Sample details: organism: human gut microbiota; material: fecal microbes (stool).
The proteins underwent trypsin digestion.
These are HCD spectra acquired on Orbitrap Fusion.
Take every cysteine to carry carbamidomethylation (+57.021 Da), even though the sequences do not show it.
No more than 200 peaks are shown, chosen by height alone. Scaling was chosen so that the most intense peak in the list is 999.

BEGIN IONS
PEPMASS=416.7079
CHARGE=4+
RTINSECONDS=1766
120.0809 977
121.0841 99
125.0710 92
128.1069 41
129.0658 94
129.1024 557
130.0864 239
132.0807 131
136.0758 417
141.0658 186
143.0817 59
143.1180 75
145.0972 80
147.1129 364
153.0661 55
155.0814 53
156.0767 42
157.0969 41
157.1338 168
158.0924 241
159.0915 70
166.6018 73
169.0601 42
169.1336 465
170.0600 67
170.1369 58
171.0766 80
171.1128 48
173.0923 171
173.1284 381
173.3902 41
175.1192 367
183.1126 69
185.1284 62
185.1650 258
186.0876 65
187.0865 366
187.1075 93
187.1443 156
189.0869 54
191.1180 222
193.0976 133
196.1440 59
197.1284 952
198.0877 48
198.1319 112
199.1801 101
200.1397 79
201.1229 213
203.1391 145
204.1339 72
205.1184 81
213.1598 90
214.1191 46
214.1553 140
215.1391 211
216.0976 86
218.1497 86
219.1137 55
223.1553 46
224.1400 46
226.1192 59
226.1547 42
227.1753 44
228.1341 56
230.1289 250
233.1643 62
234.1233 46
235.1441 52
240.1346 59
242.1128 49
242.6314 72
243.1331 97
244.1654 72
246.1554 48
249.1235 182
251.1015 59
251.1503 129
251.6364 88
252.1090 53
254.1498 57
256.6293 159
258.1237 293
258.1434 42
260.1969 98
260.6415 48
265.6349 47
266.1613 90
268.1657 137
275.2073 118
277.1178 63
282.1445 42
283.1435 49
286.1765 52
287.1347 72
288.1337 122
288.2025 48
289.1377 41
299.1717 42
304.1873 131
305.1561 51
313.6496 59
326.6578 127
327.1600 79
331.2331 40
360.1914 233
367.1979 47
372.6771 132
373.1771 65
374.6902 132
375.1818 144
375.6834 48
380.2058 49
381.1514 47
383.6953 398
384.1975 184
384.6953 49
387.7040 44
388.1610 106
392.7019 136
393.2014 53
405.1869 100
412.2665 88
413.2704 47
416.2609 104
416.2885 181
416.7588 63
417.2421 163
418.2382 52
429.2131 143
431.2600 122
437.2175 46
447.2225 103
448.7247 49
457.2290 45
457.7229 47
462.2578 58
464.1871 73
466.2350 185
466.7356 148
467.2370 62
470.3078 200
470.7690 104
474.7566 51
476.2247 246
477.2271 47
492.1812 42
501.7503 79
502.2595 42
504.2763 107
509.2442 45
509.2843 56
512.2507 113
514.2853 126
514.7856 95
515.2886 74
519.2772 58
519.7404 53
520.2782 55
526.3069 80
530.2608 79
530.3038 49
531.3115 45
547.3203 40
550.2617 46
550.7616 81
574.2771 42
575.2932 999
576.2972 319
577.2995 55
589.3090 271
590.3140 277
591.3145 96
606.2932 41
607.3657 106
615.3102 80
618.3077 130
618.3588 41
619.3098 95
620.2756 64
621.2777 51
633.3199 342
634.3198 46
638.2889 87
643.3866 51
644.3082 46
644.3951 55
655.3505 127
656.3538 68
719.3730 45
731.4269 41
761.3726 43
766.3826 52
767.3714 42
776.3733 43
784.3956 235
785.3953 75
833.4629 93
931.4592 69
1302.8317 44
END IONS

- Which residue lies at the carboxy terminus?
  Lysine, i.e. K.

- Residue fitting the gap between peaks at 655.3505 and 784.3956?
  Taking the difference yields 129.0451, in agreement with glutamate (E), residue mass 129.0426.

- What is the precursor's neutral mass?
  1662.802 Da, obtained as 4 × (m/z − 1.00728).

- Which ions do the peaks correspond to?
  120.08	imm(F)
197.13	b2
129.10	y1-H2O
169.13	a2
136.08	imm(Y)
383.70	y6-H2O^2+
147.11	y1
130.09	y1-NH3
784.40	y6
360.19	b3
466.24	y7^2+
384.20	y6-H2O^2+ M+1
466.74	y7^2+ M+1
429.21	b4-H2O
392.70	y6^2+
655.35	y5
275.21	y2
198.13	b2 M+1
447.22	b4
121.08	imm(F) M+1
412.27	y3
526.31	y4
501.75	y8^2+
530.26	b5-H2O
785.40	y6 M+1
287.13	internal TNA
931.46	y7
656.35	y5 M+1
467.24	y7^2+ M+2
170.14	a2 M+1
509.28	y4-NH3
393.20	y6^2+ M+1
766.38	y6-H2O
384.70	y6-H2O^2+ M+2
380.21	internal NHK
413.27	y3 M+1
457.72	y7-NH3^2+
381.15	internal ENH
644.31	b6-H2O
550.26	y9-NH3^2+
457.23	y7-H2O^2+
509.24	internal ENHK
767.37	y6-NH3

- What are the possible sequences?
  1. PVYSTNAFEENHKK - 0.99